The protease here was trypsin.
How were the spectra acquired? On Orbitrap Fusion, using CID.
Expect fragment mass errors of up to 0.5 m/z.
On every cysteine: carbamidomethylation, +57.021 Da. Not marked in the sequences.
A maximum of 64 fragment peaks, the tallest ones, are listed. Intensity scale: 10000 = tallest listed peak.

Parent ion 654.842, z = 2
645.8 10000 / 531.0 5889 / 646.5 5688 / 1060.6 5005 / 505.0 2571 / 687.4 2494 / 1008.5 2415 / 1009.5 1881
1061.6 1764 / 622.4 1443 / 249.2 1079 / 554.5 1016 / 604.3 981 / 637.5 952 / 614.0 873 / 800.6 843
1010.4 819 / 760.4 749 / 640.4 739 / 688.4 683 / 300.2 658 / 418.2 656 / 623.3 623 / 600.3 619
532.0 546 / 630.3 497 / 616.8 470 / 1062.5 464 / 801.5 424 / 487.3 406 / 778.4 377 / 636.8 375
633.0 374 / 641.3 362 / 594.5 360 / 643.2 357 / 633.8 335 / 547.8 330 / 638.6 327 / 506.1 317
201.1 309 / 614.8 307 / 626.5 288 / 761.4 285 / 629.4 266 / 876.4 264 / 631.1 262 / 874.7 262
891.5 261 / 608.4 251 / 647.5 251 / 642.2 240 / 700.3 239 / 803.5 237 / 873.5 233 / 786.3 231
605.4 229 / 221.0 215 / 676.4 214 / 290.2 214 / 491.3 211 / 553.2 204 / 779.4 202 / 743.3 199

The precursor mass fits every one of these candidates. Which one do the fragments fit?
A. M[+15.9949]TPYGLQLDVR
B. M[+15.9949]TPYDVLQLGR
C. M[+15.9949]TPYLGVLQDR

Chosen: C (M[+15.9949]TPYLGVLQDR).

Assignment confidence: high, 99%
Peak labels: 645.8 p-18^2, 531.0 y9^2, 1060.6 y9, 687.4 y6, 1061.6 y9 iso1, 622.4 b5, 249.2 b2, 604.3 b5-18, 800.6 y7, 760.4 b7-18, 688.4 y6 iso1, 418.2 y3, 623.3 b5 iso1, 630.3 y5, 801.5 y7 iso1, 778.4 b7, 761.4 b7-18 iso1, 891.5 b8, 873.5 b8-18, 605.4 b5-18 iso1, 221.0 a2, 290.2 y2, 491.3 b4-18, 779.4 b7 iso1